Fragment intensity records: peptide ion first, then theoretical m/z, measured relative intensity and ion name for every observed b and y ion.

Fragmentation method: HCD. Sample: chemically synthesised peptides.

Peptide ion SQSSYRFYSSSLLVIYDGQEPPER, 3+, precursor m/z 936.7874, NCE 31
175.119 0.19 "y1"
216.098 0.14 "b2"
401.214 0.04 "y3"
498.267 1.00 "y4"
553.749 0.04 "b9²⁺"
602.286 0.02 "y10²⁺"
627.310 0.13 "y5"
640.781 0.09 "b11²⁺"
697.323 0.05 "b12²⁺"
709.326 0.04 "b6"
753.865 0.09 "b13²⁺"
755.368 0.06 "y6"
812.390 0.44 "y7"
856.395 0.04 "b7"
927.417 0.31 "y8"
1019.458 0.07 "b8"
1090.480 0.53 "y9"
1106.490 0.03 "b9"
1193.522 0.03 "b10"
1203.564 0.32 "y10"
1204.574 0.23 "b21²⁺"
1280.554 0.09 "b11"
1302.632 0.15 "y11"
1393.638 0.16 "b12"
1415.717 0.06 "y12"
1506.722 0.10 "b13"
1605.791 0.10 "b14"
1718.875 0.04 "b15"

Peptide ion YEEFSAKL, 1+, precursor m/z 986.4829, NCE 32
260.197 0.49 "y2"
293.113 0.79 "b2"
331.234 0.18 "y3"
418.266 0.35 "y4"
422.156 1.00 "b3"
565.334 0.30 "y5"
569.224 0.26 "b4"
694.377 0.21 "y6"
727.293 0.13 "b6"

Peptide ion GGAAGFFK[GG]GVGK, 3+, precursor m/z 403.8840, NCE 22
115.050 0.25 "b2"
147.113 0.07 "y1"
186.087 0.36 "b3"
204.134 0.44 "y2"
257.124 0.14 "b4"
301.685 0.14 "y5²⁺"
303.203 0.06 "y3"
314.146 0.06 "b5"
360.224 0.66 "y4"
375.219 0.33 "y6²⁺"
425.714 0.03 "b8²⁺"
448.753 0.41 "y7²⁺"
461.214 0.09 "b6"
477.264 0.76 "y8²⁺"
512.782 1.00 "y9²⁺"
548.301 0.48 "y10²⁺"
576.812 0.07 "y11²⁺"
602.362 0.30 "y5"
608.283 0.03 "b7"
749.430 0.37 "y6"
850.421 0.03 "b8"
896.499 0.07 "y7"
907.442 0.03 "b9"
953.520 0.12 "y8"

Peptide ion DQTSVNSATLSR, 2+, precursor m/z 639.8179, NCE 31
175.119 0.05 "y1"
244.093 0.51 "b2"
262.151 0.09 "y2"
345.140 0.13 "b3"
375.235 0.06 "y3"
432.173 0.03 "b4"
476.283 0.13 "y4"
518.275 0.03 "y10²⁺"
531.241 0.02 "b5"
547.320 0.13 "y5"
634.352 0.30 "y6"
748.395 1.00 "y7"
847.463 0.36 "y8"
934.495 0.59 "y9"
1035.543 0.60 "y10"

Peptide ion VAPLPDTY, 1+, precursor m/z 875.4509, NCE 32
182.081 0.03 "y1"
268.166 0.19 "b3"
283.129 0.20 "y2"
381.250 0.03 "b4"
398.156 0.04 "y3"
495.209 1.00 "y4"
608.293 0.07 "y5"
705.345 0.24 "y6"
776.383 0.03 "y7"

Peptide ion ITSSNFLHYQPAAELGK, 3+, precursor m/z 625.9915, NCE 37
147.113 0.71 "y1"
204.134 1.00 "y2"
215.139 0.45 "b2"
317.218 0.63 "y3"
343.198 0.03 "y7²⁺"
446.261 0.18 "y4"
517.298 0.16 "y5"
557.288 0.24 "y10²⁺"
588.335 0.08 "y6"
613.830 0.04 "y11²⁺"
650.314 0.08 "b6"
680.338 0.02 "b12²⁺"
685.388 0.95 "y7"
780.378 0.02 "b14²⁺"
787.902 0.05 "y14²⁺"
813.446 0.10 "y8"
831.418 0.11 "y15²⁺"
881.942 0.05 "y16²⁺"
976.510 0.28 "y9"
1113.569 0.29 "y10"
1226.653 0.07 "y11"
1373.721 0.03 "y12"
1559.749 0.02 "b14"

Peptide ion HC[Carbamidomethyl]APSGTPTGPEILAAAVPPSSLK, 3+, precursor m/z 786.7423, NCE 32
147.113 0.05 "y1"
260.197 0.01 "y2"
298.097 0.05 "b2"
314.687 0.01 "y6²⁺"
347.229 0.02 "y3"
369.134 0.05 "b3"
434.261 0.02 "y4"
483.709 0.01 "b10²⁺"
531.314 0.07 "y5"
532.235 0.02 "b11²⁺"
596.756 0.13 "b12²⁺"
610.240 0.02 "b6"
628.366 1.00 "y6"
653.298 0.16 "b13²⁺"
709.840 0.10 "b14²⁺"
711.288 0.25 "b7"
727.435 0.19 "y7"
745.359 0.07 "b15²⁺"
780.877 0.03 "b16²⁺"
798.472 0.15 "y8"
816.396 0.01 "b17²⁺"
869.509 0.19 "y9"
909.388 0.07 "b9"
914.457 0.02 "b19²⁺"
940.546 0.18 "y10"
966.410 0.10 "b10"
1053.630 0.06 "y11"
1192.505 0.16 "b12"
1305.589 0.08 "b13"

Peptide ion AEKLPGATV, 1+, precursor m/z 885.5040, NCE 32
201.087 0.02 "b2"
219.134 0.03 "y2"
290.171 0.02 "y3"
329.182 0.11 "b3"
442.266 0.38 "b4"
444.245 1.00 "y5"
539.319 0.03 "b5"
557.329 0.12 "y6"
596.340 0.02 "b6"
667.377 0.06 "b7"
685.424 0.03 "y7"

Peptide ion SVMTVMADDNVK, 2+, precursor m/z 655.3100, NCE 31
147.113 0.11 "y1"
187.108 0.48 "b2"
246.181 0.04 "y2"
318.148 0.12 "b3"
360.224 0.09 "y3"
419.196 0.13 "b4"
475.251 0.14 "y4"
518.264 0.03 "b5"
562.260 0.03 "y10²⁺"
590.278 0.16 "y5"
661.315 0.44 "y6"
792.356 1.00 "y7"
891.424 0.47 "y8"
992.472 0.50 "y9"
1123.512 0.31 "y10"

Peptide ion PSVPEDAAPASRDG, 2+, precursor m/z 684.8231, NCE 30
185.092 0.26 "b2"
284.160 0.19 "b3"
381.213 0.02 "b4"
434.199 0.01 "y4"
543.247 0.40 "y11²⁺"
592.781 0.10 "y12²⁺"
602.289 0.24 "y6"
625.283 0.03 "b6"
673.326 0.10 "y7"
744.363 0.12 "y8"
767.357 0.02 "b8"
859.390 0.11 "y9"
988.433 0.07 "y10"
1085.486 1.00 "y11"
1184.554 0.04 "y12"
1271.586 0.04 "y13"

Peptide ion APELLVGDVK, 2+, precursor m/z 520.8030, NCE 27
147.113 0.06 "y1"
169.097 0.14 "b2"
246.181 0.10 "y2"
298.140 0.11 "b3"
411.224 0.07 "b4"
418.230 0.10 "y4"
485.284 1.00 "y9²⁺"
517.298 0.14 "y5"
524.308 0.05 "b5"
623.376 0.03 "b6"
630.382 0.18 "y6"
743.466 0.17 "y7"
795.425 0.04 "b8"
872.509 0.28 "y8"
894.493 0.01 "b9"
969.562 0.03 "y9"

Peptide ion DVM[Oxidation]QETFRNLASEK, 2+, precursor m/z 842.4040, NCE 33
147.113 0.67 "y1"
215.103 0.50 "b2"
276.155 0.33 "y2"
362.138 0.39 "b3"
363.187 1.00 "y3"
434.225 0.53 "y4"
490.197 0.06 "b4"
512.232 0.05 "b8²⁺"
533.288 0.05 "y9²⁺"
547.309 0.07 "y5"
569.253 0.11 "b9²⁺"
619.239 0.08 "b5"
625.795 0.14 "b10²⁺"
661.352 0.15 "y6"
661.839 0.20 "y11²⁺"
735.356 0.29 "y12²⁺"
784.891 0.22 "y13²⁺"
817.453 0.21 "y7"
964.521 0.25 "y8"
1023.456 0.07 "b8"
1065.569 0.56 "y9"
1137.499 0.13 "b9"
1194.611 0.44 "y10"
1250.583 0.13 "b10"
1321.620 0.29 "b11"
1322.670 0.45 "y11"
1408.653 0.13 "b12"
1469.705 0.07 "y12"
1537.695 0.16 "b13"